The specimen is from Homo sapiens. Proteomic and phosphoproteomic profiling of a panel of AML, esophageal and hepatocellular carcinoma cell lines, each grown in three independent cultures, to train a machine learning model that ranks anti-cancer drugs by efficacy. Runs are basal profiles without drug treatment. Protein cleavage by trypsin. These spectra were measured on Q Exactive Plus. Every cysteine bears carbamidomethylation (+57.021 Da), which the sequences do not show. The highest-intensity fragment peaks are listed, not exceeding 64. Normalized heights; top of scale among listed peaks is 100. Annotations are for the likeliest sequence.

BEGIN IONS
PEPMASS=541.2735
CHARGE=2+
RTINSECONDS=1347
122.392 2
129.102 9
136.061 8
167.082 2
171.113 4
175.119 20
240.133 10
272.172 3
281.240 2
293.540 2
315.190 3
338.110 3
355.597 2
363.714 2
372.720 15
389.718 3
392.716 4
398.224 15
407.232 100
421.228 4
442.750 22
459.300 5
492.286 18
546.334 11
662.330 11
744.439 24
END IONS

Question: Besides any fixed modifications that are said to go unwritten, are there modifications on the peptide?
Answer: Yes, it has phosphorylation on S3.

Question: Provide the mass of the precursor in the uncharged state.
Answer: Multiplying (m/z − 1.00728) by 2 gives a neutral mass of 1080.532 Da.

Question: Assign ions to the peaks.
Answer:
175.12,y1
459.30,y4
546.33,y5
744.44,y7
372.72,y7(2+)
171.11,b2
338.11,b3
315.19,y6-H2O(2+)
363.71,y7-H2O(2+)
407.23,y8-H3PO4(2+)
442.75,y9-H3PO4(2+)
240.13,b3-H3PO4
492.29,parent-H3PO4(2+)

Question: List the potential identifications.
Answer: VAS[Phospho]PTSGVKR (0.99)

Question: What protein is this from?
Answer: Insulin receptor substrate 2 (IRS2, Q9Y4H2), residues 1098 to 1107.

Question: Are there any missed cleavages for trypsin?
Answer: Yes, 1: after K9.

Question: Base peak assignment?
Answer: m/z 407.232 = y8-H3PO4(2+); the last 8 residues (SPTSGVKR), charge 2+ after loss of phosphoric acid.